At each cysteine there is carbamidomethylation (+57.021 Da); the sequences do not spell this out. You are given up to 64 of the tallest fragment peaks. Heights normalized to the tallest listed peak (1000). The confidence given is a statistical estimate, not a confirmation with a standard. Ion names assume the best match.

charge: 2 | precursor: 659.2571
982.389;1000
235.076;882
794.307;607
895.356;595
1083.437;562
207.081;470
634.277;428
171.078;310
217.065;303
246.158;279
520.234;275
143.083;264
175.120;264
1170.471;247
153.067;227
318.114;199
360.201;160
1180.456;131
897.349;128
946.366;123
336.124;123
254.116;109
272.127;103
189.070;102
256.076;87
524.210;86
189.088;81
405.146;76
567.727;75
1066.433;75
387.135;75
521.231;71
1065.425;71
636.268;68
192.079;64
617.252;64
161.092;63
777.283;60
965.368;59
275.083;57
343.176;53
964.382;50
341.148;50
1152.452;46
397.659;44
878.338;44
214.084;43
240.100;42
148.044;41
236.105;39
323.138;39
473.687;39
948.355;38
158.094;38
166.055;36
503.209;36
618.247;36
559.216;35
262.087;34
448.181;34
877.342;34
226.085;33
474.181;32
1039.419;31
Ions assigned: y1 +R (175.120), y2 +A (246.158), y3 +N (360.201), y4 +C (520.234), y5 +N (634.277), y6 +C (794.307), y6++ (397.659), y7 +T (895.356), y7++ (448.181), y8 +S (982.389), y9 +T (1083.437), y10 +S (1170.471), b2 +M(ox)S (235.076), b3 +T (336.124), b5 +ST (524.210), y1-NH3 (158.094), y3-NH3 (343.176), y4-NH3 (503.209), y5-NH3 (617.252), y6-NH3 (777.283), y7-H2O (877.342), y7-NH3 (878.338), y8-H2O (964.382), y8-NH3 (965.368), y9-H2O (1065.425), y10-H2O (1152.452), b2-CH4SO (171.078), b2-H2O (217.065), b3-CH4SO (272.127), b3-H2O (318.114), b4-H2O (405.146), a2 (207.081), internal ST-CO (161.092), internal ST (189.088), internal TC (262.087), internal CN (275.083), y9-H2O M+1 (1066.433)
Best match: M(ox)STSTCNCNAR - 0.99
Mods: oxidation on M1 | Bond coverage: 10 of 10 | Residues whose order the peaks leave open: none

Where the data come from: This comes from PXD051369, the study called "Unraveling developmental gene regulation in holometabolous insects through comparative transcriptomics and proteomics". The specimen is from Bombyx mori. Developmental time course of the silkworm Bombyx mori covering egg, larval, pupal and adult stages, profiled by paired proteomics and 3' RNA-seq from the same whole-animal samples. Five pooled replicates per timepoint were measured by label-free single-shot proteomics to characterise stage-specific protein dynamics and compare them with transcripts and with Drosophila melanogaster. The sample: material: whole animal; time: egg, freshly laid (white); stage: egg. Protein cleavage by trypsin. Mass spectrometer Orbitrap Exploris 480, fragmentation HCD.